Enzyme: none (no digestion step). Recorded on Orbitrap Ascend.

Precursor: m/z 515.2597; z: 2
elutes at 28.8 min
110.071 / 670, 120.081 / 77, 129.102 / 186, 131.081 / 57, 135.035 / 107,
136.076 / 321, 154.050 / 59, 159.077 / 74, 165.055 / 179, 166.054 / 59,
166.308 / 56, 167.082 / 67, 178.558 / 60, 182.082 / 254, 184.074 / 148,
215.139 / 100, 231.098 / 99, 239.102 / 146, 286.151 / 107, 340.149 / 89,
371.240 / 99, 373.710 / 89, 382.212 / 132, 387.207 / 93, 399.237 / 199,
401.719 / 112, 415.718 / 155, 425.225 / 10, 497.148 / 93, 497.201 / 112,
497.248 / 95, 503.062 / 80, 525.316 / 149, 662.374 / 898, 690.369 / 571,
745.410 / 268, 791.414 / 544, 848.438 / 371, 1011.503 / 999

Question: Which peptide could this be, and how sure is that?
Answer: RELPGHTGY (99%)

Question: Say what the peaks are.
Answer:
182.082	y(1)
239.102	y(2)
340.149	y(3)
286.151	b(2)
399.237	b(3)
690.369	b(6)
791.414	b(7)
848.438	b(8)
382.212	b(3)-NH3
387.207	b(7)-H2O 2+
415.718	b(8)-H2O 2+
371.240	a(3)
662.374	a(6)
131.081	internal TG-CO
159.077	internal TG
110.071	imm H
136.076	imm Y

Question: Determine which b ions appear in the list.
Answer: b2, b3, b6, b7 and b8.

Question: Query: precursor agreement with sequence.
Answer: Compared with the calculated m/z (515.2592), the error amounts to +0.9 ppm.